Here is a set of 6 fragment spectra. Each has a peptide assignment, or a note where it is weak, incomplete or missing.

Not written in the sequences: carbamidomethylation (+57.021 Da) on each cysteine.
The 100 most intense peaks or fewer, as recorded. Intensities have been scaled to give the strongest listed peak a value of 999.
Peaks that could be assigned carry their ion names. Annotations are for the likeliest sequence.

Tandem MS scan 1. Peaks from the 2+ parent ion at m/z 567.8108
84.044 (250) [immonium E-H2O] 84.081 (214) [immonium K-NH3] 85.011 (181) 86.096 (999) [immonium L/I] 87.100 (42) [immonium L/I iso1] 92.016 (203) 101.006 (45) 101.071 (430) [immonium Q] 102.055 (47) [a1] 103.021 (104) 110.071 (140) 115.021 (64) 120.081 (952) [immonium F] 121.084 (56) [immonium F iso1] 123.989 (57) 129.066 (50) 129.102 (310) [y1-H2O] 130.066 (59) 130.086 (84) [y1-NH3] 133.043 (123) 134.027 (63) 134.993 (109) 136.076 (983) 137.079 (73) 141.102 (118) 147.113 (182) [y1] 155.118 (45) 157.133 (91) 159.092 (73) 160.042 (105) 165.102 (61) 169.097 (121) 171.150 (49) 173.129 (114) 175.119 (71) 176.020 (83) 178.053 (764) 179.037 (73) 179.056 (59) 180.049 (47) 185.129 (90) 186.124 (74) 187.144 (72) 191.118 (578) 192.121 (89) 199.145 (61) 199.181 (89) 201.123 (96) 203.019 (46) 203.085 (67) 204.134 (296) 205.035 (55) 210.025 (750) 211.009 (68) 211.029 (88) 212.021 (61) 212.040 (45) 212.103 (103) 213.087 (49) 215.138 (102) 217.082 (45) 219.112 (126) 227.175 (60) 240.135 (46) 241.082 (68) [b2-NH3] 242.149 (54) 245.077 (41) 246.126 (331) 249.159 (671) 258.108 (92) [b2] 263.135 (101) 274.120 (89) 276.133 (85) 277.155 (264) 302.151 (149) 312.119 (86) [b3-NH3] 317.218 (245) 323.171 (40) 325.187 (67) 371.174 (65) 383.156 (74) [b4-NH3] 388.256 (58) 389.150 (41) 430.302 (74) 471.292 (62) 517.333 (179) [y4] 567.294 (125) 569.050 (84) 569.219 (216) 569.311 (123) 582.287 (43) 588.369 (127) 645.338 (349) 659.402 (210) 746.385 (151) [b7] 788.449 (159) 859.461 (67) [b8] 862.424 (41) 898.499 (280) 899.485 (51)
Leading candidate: EQAAAFKLEK, probability 50%

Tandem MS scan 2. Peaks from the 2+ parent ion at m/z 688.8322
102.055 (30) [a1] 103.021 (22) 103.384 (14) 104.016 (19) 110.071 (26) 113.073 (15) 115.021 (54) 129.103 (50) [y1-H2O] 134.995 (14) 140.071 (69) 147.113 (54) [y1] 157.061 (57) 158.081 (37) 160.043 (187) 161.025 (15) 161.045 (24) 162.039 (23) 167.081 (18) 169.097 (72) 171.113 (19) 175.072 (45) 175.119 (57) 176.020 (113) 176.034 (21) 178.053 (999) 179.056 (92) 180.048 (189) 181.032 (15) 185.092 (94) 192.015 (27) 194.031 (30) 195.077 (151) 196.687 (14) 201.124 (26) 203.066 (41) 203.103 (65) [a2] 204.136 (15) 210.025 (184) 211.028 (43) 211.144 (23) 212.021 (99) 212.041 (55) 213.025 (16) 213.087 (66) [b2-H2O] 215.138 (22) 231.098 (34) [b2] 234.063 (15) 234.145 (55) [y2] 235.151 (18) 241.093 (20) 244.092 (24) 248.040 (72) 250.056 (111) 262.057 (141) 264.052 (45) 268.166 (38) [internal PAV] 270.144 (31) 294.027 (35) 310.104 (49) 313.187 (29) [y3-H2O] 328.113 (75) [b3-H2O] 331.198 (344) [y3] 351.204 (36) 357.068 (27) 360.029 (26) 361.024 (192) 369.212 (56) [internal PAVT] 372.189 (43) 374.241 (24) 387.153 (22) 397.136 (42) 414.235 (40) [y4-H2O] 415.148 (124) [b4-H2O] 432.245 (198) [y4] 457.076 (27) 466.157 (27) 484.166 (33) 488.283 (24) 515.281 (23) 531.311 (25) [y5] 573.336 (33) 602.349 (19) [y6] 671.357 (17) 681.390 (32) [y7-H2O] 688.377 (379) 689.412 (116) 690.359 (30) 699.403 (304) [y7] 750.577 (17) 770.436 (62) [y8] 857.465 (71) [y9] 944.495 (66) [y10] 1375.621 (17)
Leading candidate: ETDSSSAPAVTPSK, probability 99%
PTMs: none
Protein match: Ubiquitin carboxyl-terminal hydrolase 14 (Usp14, Q9JMA1)
Location: 225-238
Species: Mus musculus
Residues whose order the peaks leave open: E1-T2, D3-S4

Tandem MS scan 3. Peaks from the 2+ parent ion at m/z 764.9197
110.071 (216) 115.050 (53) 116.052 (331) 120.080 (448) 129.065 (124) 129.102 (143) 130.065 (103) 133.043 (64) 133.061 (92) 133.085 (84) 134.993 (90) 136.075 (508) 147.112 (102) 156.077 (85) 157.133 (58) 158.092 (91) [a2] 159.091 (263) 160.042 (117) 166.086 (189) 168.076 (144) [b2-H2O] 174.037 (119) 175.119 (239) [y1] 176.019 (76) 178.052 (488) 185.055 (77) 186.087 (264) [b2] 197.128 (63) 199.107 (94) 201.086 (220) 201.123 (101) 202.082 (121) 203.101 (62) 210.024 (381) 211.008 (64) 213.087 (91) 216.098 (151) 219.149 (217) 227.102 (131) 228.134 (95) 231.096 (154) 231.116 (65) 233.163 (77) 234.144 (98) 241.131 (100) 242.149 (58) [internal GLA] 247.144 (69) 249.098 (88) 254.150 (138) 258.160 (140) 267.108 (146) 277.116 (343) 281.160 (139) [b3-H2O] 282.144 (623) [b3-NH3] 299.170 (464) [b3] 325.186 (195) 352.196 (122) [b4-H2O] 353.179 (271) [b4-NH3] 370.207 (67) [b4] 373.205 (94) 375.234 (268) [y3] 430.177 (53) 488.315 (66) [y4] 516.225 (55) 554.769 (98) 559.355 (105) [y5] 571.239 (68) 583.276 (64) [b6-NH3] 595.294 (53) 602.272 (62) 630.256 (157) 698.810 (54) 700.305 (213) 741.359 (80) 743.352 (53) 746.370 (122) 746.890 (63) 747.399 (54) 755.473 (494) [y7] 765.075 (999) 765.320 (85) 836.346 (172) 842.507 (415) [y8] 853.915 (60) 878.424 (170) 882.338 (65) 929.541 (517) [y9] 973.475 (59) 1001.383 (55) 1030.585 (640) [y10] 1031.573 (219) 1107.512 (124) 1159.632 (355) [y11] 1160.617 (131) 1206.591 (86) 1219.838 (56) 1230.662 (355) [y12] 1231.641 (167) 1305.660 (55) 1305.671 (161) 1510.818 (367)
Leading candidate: QGLAETSSPVAISLR, probability 99%
PTMs: none
Protein match: Pericentriolar material 1 protein (Pcm1, Q9R0L6)
Location: 852-866
Species: Mus musculus
Residues whose order the peaks leave open: Q1-G2, P9-V10, S13-L14

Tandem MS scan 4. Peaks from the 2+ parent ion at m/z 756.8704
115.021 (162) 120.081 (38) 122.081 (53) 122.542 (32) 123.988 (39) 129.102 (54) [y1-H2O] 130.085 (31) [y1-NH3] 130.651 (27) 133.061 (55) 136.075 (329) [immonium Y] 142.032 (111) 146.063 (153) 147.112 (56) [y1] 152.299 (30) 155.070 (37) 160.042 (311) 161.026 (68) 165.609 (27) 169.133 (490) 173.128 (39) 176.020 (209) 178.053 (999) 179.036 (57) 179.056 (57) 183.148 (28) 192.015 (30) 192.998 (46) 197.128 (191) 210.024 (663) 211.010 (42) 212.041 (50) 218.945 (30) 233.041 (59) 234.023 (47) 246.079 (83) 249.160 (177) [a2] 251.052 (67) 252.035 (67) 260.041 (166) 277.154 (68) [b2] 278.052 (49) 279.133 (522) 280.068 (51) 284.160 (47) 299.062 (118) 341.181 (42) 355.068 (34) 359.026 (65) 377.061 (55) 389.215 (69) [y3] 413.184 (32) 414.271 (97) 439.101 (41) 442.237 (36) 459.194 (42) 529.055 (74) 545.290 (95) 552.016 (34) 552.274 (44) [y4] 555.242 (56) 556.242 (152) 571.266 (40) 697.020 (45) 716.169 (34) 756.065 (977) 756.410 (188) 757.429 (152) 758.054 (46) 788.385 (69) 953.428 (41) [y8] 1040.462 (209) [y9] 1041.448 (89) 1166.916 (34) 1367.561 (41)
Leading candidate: IYPVSGETNYNQK, probability 90%
PTMs: none
Protein match: Immunoglobulin heavy variable V1-11 (Ighv1-11, A0A0A6YWI9)
Location: 70-82
Species: Mus musculus
Residues whose order the peaks leave open: I1-Y2, P3-V4, G6-N9, N11-Q12

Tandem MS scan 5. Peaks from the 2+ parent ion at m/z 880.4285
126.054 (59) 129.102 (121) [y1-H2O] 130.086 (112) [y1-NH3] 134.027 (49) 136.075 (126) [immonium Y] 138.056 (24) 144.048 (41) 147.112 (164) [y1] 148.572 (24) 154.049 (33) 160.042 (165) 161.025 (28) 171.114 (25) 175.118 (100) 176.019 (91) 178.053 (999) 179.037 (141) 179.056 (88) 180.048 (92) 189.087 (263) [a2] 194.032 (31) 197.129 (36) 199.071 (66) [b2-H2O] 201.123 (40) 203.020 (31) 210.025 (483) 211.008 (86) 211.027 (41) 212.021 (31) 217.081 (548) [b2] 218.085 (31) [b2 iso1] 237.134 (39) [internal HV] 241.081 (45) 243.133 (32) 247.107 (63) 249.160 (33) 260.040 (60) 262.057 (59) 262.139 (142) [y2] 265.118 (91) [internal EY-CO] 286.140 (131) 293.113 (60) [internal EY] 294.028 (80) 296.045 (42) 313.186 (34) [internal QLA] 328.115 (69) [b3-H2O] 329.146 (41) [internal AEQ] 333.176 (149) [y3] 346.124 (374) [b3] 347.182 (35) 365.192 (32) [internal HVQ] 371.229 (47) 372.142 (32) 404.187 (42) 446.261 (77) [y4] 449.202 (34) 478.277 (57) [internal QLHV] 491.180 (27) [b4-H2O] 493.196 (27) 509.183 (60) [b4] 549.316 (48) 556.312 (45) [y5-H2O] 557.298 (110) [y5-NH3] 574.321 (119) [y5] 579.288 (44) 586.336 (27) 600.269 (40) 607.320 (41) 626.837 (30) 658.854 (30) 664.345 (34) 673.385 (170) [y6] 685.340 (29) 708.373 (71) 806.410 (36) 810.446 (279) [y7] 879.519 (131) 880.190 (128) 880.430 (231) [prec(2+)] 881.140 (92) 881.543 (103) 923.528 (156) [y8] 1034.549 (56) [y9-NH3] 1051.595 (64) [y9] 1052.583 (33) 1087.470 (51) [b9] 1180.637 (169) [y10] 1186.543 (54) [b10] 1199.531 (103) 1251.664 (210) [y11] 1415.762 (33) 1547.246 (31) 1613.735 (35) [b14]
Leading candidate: SEEYAEQLHVQLADK, probability 99%
PTMs: none
Residues whose order the peaks leave open: S1-E2

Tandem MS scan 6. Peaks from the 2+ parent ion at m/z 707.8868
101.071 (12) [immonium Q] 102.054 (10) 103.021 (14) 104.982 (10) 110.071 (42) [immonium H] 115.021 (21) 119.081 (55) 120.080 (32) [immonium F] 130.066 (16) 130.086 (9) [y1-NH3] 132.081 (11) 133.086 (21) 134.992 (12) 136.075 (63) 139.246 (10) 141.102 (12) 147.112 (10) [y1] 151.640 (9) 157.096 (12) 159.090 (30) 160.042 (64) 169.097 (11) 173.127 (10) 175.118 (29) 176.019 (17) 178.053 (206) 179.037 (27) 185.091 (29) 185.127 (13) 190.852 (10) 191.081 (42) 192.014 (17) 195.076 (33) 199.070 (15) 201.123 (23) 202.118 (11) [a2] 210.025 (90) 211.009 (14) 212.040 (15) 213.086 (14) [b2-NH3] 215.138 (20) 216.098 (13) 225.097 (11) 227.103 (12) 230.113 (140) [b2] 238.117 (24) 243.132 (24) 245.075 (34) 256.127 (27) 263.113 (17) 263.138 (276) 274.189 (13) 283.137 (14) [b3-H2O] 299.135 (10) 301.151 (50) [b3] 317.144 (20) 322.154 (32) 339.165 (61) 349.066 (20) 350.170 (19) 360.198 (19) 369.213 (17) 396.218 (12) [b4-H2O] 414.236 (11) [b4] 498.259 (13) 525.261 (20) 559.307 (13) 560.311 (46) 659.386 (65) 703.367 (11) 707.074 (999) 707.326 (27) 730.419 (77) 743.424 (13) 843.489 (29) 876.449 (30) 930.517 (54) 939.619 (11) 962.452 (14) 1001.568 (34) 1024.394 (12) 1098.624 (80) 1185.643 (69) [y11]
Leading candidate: TQALDFIALHASK, probability 85%
PTMs: none
Protein match: Speckle-type BTB/POZ protein family member 2 (Spopfm2, Q3UTC4)
Location: 309-321
Species: Mus musculus
Residues whose order the peaks leave open: T1-Q2, D5-S12

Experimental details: Organism of origin: Mus musculus. Protein cleavage by trypsin. The instrument used was Q Exactive HF. Note that fragments of known charge are reported as if singly charged.